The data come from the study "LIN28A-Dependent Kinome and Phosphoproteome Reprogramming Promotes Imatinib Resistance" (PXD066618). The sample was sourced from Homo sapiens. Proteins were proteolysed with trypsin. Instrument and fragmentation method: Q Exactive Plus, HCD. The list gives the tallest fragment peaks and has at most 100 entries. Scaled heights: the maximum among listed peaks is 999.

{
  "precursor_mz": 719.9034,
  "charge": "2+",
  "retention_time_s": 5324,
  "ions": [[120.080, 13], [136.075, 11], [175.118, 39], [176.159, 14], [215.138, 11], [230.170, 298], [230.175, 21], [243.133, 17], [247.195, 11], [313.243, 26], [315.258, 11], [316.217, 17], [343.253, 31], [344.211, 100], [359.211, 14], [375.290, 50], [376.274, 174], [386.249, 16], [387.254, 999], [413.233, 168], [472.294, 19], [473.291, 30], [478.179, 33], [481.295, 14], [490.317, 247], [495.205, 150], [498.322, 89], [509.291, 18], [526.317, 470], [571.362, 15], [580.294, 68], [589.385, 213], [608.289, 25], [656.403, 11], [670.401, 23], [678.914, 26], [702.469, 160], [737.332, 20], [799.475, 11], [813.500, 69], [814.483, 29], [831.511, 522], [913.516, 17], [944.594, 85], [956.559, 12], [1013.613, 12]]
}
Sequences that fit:
  [TMT6plex]-NC[Trioxidation]IEIVNK[TMT6plex], 90%
Mods: a TMT 6/10/11-plex tag on the N-terminus, trioxidation on C2 and a TMT 6/10/11-plex tag on K8 | Elemental formula: C55[13C]8H109N13[15N]2O20S | Precursor error: +1.3 ppm
Marked peaks:
* 831.511 = y5
* 230.170 = whole tag
* 490.317 = y2
* 589.385 = y3
* 376.274 = y1
* 702.469 = y4
* 495.205 = b2
* 344.211 = b1
* 944.594 = y6
* 813.500 = y5-H2O
* 580.294 = a3
* 478.179 = b2-NH3
* 473.291 = y2-NH3
* 814.483 = y5-NH3
* 608.289 = b3
* 737.332 = b4
* 316.217 = a1
* 243.133 = int(IE)
* 215.138 = int(IE-CO)